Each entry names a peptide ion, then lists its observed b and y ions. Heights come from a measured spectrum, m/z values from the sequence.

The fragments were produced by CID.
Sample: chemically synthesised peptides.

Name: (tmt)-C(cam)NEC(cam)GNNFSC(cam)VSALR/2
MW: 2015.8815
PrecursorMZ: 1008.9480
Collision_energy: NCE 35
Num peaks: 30
359.240 5 y3+
390.201 10 b1+
446.272 20 y4+
504.244 30 b2+
527.261 5 y9++
545.341 10 y5+
612.793 5 y11++
633.286 65 b3+
705.371 15 y6+
757.330 10 y13++
792.403 30 y7+
793.317 45 b4+
814.351 5 y14++
850.339 10 b5+
939.472 35 y8+
964.381 100 b6+
1053.515 25 y9+
1078.424 50 b7+
1167.557 15 y10+
1224.579 50 y11+
1225.493 55 b8+
1312.525 25 b9+
1384.610 65 y12+
1472.555 15 b10+
1513.652 15 y13+
1571.624 20 b11+
1627.695 35 y14+
1658.656 15 b12+
1729.693 5 b13+
1842.777 45 b14+

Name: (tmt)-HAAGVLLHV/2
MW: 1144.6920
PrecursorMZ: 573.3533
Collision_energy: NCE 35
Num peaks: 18
255.145 24 y2+
319.205 3 y6++
333.200 7 b5++
367.229 3 b1+
368.229 7 y3+
389.742 25 b6++
438.266 5 b2+
446.284 13 b7++
481.313 5 y4+
509.303 4 b3+
514.814 100 b8++
566.325 3 b4+
637.403 4 y6+
665.393 15 b5+
708.440 2 y7+
778.477 27 b6+
779.477 14 y8+
891.561 82 b7+

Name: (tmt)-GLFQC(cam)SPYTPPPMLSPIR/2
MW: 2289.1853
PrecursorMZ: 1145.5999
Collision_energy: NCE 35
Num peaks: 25
385.256 2 y3+
400.276 6 b2+
472.288 3 y4+
547.344 10 b3+
585.372 2 y5+
675.403 13 b4+
808.402 2 y14++
813.465 7 y7+
835.433 15 b5+
910.518 11 y8+
922.465 26 b6+
1007.571 100 y9+
1019.518 1 b7+
1108.618 13 y10+
1182.582 16 b8+
1271.682 4 y11+
1283.629 52 b9+
1368.734 40 y12+
1380.682 2 b10+
1455.766 16 y13+
1615.797 12 y14+
1743.856 4 y15+
1818.912 3 b14+
1890.924 6 y16+
1905.944 2 b15+

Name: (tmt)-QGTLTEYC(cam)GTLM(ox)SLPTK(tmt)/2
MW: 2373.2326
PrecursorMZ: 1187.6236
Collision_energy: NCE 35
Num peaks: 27
358.229 6 b1+
376.276 11 y1+
477.323 6 y2+
516.298 10 b3+
574.376 100 y3+
629.382 13 b4+
687.460 13 y4+
730.430 10 b5+
774.492 15 y5+
859.472 31 b6+
921.528 8 y6+
1022.536 20 b7+
1034.612 3 y7+
1135.659 3 y8+
1239.588 4 b9+
1340.635 8 b10+
1352.712 10 y10+
1453.719 15 b11+
1515.775 11 y11+
1600.755 10 b12+
1644.818 4 y12+
1687.787 7 b13+
1745.865 8 y13+
1800.871 35 b14+
1858.949 1 y14+
1959.997 1 y15+
1998.971 3 b16+

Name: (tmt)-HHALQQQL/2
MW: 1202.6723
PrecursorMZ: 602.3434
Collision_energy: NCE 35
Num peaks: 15
260.160 3 y2+
367.229 7 b1+
388.219 2 y3+
408.738 10 b5++
472.767 27 b6++
504.288 10 b2+
516.278 6 y4+
536.796 100 b7++
575.325 14 b3+
629.362 2 y5+
688.409 23 b4+
700.399 2 y6+
816.468 22 b5+
837.458 5 y7+
944.526 14 b6+